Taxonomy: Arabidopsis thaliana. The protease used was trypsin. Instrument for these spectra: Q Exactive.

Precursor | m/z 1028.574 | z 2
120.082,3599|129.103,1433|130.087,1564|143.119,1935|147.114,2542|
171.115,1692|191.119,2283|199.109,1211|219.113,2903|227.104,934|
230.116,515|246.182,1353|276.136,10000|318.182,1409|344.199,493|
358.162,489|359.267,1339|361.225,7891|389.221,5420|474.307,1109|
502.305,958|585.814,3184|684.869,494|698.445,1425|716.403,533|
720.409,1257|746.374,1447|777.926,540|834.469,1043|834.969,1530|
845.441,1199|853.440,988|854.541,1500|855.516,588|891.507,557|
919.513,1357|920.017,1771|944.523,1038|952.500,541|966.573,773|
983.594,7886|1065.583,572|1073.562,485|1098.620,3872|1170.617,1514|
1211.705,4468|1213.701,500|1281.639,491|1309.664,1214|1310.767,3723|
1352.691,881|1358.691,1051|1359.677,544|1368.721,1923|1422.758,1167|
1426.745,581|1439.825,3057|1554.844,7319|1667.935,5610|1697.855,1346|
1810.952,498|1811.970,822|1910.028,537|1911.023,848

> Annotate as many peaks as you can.
y1 +K	147.114
y2 +V	246.182
y3 +L	359.267
y6 +PLE	698.445
y7 +R	854.541
y8 +E	983.594
y9 +D	1098.620
y10 +I	1211.705
y11 +V	1310.767
y12 +E	1439.825
y12^2+	720.409
y13 +D	1554.844
y13^2+	777.926
y14 +I	1667.935
y14^2+	834.469
y16^2+ +GI	919.513
b2 +AF	219.113
b3 +G	276.136
b4 +I	389.221
b5 +I	502.305
b7 +DE	746.374
b8 +V	845.441
b10 +ID	1073.562
b12 +ER	1358.691
b15 +PLE	1697.855
b16 +L	1810.952
b17 +V	1910.028
y1-18	129.103
y1-17	130.087
y8-17	966.573
a2	191.119
a4	361.225
a5	474.307
internal-GI-28	143.119
internal-GI	171.115
internal-FGI	318.182
internal-IDE	358.162
imm(F)	120.082
y14^2+ isotope	834.969
y16^2+ isotope	920.017
b16 isotope	1811.970
b17 isotope	1911.023

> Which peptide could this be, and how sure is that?
#1 AFGIIDEVIDERPLELVK: very high, 99%

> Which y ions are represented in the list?
y1, y2, y3, y6, y7, y8, y9, y10, y11, y12, y13, y14 and y16.